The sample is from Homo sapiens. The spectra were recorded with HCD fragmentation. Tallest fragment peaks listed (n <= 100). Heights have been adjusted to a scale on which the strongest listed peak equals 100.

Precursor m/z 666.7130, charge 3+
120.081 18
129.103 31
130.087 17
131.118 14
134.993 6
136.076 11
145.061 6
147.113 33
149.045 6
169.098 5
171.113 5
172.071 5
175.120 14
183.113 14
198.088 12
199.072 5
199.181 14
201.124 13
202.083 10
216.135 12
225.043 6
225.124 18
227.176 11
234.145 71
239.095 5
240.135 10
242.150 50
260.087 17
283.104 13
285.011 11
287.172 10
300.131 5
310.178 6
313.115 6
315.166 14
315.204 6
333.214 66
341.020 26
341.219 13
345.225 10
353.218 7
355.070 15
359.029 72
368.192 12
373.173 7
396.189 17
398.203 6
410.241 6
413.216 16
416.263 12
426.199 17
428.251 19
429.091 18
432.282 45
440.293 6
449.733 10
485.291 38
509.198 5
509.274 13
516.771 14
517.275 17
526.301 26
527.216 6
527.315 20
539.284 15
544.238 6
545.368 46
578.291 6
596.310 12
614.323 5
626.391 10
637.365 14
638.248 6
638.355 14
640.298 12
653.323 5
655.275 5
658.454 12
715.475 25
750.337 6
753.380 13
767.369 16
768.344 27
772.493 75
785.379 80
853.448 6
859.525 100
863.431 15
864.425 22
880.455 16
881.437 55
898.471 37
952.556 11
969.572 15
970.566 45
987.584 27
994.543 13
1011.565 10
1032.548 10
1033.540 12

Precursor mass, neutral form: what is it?
Result 1997.117 Da; calc: (m/z − 1.00728) × 3.

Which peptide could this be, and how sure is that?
{"IQGNLSGDLLQSGGLLVVSK": "99%"}

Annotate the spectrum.
147.113 [y1] | 234.145 [y2] | 333.214 [y3] | 432.282 [y4] | 545.368 [y5] | 658.454 [y6] | 715.475 [y7] | 772.493 [y8] | 859.525 [y9] | 987.584 [y10] | 242.150 [b2] | 413.216 [b4] | 526.301 [b5] | 785.379 [b8] | 898.471 [b9] | 129.103 [y1-H2O] | 130.087 [y1-NH3] | 216.135 [y2-H2O] | 315.204 [y3-H2O] | 969.572 [y10-H2O] | 970.566 [y10-NH3] | 485.291 [y10-H2O(2+)] | 225.124 [b2-NH3] | 396.189 [b4-NH3] | 509.274 [b5-NH3] | 596.310 [b6-NH3] | 653.323 [b7-NH3] | 767.369 [b8-H2O] | 768.344 [b8-NH3] | 880.455 [b9-H2O] | 881.437 [b9-NH3] | 145.061 [int(SG)] | 171.113 [int(GL)] | 172.071 [int(GN)] | 183.113 [int(LS-H2O)] | 199.181 [int(LL-CO)] | 201.124 [int(LS)] | 202.083 [int(SGG)] | 227.176 [int(LL)] | 260.087 [int(SGD)] | 300.131 [int(QGN)] | 315.166 [int(NLS)] | 341.219 [int(GGLL)] | 373.173 [int(LSGD)]

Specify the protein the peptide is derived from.
Prostamide/prostaglandin F synthase (PRXL2B, Q8TBF2), residues 134 to 153.

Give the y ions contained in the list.
y1, y2, y3, y4, y5, y6, y7, y8, y9 and y10.

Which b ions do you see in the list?
b2, b4, b5, b8 and b9.